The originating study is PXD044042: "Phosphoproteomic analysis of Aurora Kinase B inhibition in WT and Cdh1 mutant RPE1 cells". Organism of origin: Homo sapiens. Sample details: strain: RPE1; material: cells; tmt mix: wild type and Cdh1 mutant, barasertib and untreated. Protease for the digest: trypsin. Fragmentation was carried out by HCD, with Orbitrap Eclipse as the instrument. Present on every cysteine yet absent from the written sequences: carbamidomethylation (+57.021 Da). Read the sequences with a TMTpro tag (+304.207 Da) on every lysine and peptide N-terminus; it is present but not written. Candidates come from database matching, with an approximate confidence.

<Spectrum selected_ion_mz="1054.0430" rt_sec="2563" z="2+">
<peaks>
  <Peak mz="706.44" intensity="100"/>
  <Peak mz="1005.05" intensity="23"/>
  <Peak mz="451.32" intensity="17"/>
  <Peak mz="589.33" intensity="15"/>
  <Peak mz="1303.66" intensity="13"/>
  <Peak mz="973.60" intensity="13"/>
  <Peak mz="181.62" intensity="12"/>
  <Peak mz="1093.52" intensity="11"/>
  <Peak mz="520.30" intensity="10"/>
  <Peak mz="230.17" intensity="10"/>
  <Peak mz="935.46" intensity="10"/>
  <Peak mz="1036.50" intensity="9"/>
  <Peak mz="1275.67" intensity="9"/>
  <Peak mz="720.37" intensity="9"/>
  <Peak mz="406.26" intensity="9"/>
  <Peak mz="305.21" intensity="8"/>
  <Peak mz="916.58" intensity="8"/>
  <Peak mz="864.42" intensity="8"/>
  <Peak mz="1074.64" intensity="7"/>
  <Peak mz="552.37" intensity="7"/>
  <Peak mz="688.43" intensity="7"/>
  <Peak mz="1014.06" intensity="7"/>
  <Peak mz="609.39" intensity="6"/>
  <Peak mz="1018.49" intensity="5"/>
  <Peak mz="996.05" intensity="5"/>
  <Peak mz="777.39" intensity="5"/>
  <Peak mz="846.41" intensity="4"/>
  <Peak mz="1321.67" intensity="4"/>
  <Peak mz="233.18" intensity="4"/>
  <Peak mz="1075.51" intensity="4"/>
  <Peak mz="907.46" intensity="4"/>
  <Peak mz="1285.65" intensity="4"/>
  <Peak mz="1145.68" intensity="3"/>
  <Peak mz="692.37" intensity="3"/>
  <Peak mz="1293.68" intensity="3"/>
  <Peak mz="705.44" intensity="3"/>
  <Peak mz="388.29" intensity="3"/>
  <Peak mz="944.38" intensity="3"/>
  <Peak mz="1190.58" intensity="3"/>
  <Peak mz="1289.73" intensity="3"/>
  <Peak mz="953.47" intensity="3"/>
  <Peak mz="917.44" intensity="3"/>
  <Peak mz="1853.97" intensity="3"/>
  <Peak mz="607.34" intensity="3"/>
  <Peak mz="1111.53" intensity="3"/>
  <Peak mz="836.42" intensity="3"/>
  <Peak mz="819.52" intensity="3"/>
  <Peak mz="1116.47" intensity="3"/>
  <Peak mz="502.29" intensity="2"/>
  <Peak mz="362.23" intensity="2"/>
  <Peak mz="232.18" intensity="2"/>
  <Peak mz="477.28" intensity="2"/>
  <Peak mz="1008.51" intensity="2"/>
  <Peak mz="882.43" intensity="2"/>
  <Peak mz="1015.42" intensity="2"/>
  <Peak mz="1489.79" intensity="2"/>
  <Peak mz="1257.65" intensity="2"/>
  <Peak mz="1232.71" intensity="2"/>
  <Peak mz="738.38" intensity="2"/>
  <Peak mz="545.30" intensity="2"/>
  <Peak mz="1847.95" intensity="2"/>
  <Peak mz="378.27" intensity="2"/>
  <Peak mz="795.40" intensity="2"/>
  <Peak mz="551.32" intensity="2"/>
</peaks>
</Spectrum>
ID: TNS(+79.97)MGSATGPLPGTK
Estimated confidence: 0.90
Close rivals: TNSMGS(+79.97)ATGPLPGTK, probability 0.05
Modified residues: phosphorylation on S3
Elemental formula: C74[13C]14H150N19[15N]4O31PS
Mass error: +1.8 ppm
Share of listed intensity explained: 72%
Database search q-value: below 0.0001
Organism: Homo sapiens
Marked peaks under the best match: 451.32 = y1 | 552.37 = y2 | 609.39 = y3 | 706.44 = y4 | 819.52 = y5 | 916.58 = y6 | 973.60 = y7 | 1074.64 = y8 | 1145.68 = y9 | 1232.71 = y10 | 1289.73 = y11 | 406.26 = b1 | 520.30 = b2 | 688.43 = y4-18 | 1489.79 = y13-98 | 502.29 = b2-18 | 589.33 = b3-98 | 720.37 = b4-98 | 777.39 = b5-98 | 864.42 = b6-98 | 944.38 = b6-18 | 935.46 = b7-98 | 1015.42 = b7-18 | 1036.50 = b8-98 | 1116.47 = b8-18 | 1093.52 = b9-98 | 1190.58 = b10-98 | 1303.66 = b11-98 | 378.27 = a1 | 1005.05 = parent-98^2 | 305.21 = intact tag